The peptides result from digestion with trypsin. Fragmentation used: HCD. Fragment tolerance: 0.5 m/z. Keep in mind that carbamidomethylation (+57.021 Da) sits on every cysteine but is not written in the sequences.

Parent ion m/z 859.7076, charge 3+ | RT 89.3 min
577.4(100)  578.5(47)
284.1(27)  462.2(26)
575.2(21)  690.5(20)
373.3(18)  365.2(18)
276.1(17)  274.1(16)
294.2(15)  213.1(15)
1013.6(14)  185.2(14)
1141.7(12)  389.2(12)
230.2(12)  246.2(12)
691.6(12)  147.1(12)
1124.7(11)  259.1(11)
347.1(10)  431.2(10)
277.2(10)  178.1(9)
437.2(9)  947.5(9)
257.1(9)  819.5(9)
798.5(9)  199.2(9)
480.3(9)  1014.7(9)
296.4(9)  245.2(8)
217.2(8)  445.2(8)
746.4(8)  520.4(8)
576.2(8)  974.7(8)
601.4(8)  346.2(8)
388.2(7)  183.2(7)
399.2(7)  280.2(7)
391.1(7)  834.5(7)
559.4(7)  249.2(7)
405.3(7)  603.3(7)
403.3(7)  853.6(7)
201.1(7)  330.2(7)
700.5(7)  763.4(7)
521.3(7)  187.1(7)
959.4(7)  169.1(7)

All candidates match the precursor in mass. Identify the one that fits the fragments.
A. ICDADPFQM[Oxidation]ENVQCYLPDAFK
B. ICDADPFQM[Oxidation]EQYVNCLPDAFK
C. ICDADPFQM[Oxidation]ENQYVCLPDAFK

The answer is A. Matches (b and y ions) = 16 for A, 13 for B and 13 for C.

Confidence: confident, 99%
Annotation: y1+ (147.1), y3++ (183.2), a2+ (246.2), b2+ (274.1), y2+ (294.2), y3+ (365.2), b3+ (389.2), y4-H2O+ (462.2), y4+ (480.3), y5-H2O+ (559.4), b5+ (575.2), b5+ isotope (576.2), y5+ (577.4), y5+ isotope (578.5), b10-H2O++ (603.3), y6+ (690.5), b7+ (819.5), y7+ (853.6), b8+ (947.5), y8+ (1013.6), y8+ isotope (1014.7), y9+ (1141.7)